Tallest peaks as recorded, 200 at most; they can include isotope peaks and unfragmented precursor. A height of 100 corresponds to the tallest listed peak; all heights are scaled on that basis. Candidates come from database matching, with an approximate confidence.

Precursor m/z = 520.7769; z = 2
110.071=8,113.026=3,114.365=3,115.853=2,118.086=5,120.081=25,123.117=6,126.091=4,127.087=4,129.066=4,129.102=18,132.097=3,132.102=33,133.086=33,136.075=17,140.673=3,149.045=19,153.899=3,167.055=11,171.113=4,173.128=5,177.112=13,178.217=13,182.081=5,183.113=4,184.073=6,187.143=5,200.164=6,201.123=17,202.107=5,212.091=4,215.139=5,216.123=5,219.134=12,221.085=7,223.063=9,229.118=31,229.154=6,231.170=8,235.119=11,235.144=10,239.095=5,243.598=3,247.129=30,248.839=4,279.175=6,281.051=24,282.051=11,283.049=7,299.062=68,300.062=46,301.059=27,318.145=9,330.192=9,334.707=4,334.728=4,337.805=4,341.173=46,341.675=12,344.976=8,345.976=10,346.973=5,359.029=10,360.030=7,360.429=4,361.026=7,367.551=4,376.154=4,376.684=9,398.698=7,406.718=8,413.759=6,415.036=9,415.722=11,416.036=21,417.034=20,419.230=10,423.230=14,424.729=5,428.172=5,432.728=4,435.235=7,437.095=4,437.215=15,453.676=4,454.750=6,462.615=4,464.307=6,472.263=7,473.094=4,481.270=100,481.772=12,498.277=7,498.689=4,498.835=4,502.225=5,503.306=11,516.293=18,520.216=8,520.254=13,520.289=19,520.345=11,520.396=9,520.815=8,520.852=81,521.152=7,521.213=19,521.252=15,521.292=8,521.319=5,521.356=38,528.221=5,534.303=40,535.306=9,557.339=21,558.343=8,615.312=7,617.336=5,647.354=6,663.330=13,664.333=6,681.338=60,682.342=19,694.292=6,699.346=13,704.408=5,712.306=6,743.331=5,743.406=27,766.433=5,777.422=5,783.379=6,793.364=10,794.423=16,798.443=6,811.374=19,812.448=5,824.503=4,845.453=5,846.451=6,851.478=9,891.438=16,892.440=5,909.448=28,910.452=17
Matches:
1. HPLSVM(ox)LDL | 0.99
Modifications: oxidation on M6
Chemical formula: C46H77N11O14S
Mass error: +1.9 ppm
Explained intensity: 25%
Backbone bonds with an ion: 6 of 8
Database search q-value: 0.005
Protein: THO complex subunit 5 (THOC5, Q13769)
Species: Homo sapiens
Observed mass: 1039.539 Da
Order taken from the database: H1-P2, L3-S4
Peak assignments:
132.102: y_1
247.129: y_2
235.119: b_2
435.235: b_4
534.303: b_5
681.338: b_6
341.173: b_6 2+
794.423: b_7
909.448: b_8
229.118: y_2-H2O
330.192: b_3-H2O
516.293: b_5-H2O
617.336: b_6-CH4SO
663.330: b_6-H2O
845.453: b_8-CH4SO
891.438: b_8-H2O
376.154: internal M(ox)LD
110.071: immonium H
341.675: b_6 2+ M+1
535.306: b_5 M+1
664.333: b_6-H2O M+1
682.342: b_6 M+1
892.440: b_8-H2O M+1
910.452: b_8 M+1

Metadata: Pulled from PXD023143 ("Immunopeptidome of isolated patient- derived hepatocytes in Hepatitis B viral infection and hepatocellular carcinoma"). Taxon: Homo sapiens. The sample: extract: HLA-I bound peptides (immunoprecipitation). No digest: the peptides were measured without adding a protease. Mass spectrometer Orbitrap Fusion Lumos, fragmentation HCD.